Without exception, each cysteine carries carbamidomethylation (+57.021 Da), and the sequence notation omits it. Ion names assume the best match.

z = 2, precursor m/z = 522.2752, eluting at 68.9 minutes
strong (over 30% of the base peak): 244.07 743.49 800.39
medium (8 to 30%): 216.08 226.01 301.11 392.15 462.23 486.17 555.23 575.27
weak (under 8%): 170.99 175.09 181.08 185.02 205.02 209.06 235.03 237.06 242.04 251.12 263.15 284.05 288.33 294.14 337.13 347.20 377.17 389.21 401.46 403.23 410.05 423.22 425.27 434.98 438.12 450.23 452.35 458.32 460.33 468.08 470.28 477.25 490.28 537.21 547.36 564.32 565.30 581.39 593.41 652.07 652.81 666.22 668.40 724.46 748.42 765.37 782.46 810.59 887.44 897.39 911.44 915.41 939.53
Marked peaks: 216.08 = a2+, 226.01 = b2-H2O+, 244.07 = b2+, 284.05 = b3-NH3+, 301.11 = b3+, 347.20 = y3+, 392.15 = y8-H2O++ or y8-NH3++, 462.23 = y4+, 564.32 = b6-H2O+, 565.30 = b6-NH3+, 575.27 = y5+, 743.49 = y7+, 782.46 = y8-H2O+, 800.39 = y8+, 897.39 = b9+, 911.44 = y9-H2O+
Match: NEGPALDSLK (0.99)
Bonds covered: 6 of 9
Observed mass: 1042.536 Da
Residues whose order the peaks leave open: N1-E2, P4-A5, S8-L9

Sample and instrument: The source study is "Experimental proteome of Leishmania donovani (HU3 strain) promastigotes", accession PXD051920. The sample was obtained from Leishmania donovani. The sample: strain: HU3; material: promastigote cells; time: mid-logarithmic growth phase; medium: RPMI with 10% fetal bovine serum and hemin. The peptides result from digestion with trypsin. Run on LTQ Orbitrap Velos. Fragment tolerance: 0.5 m/z.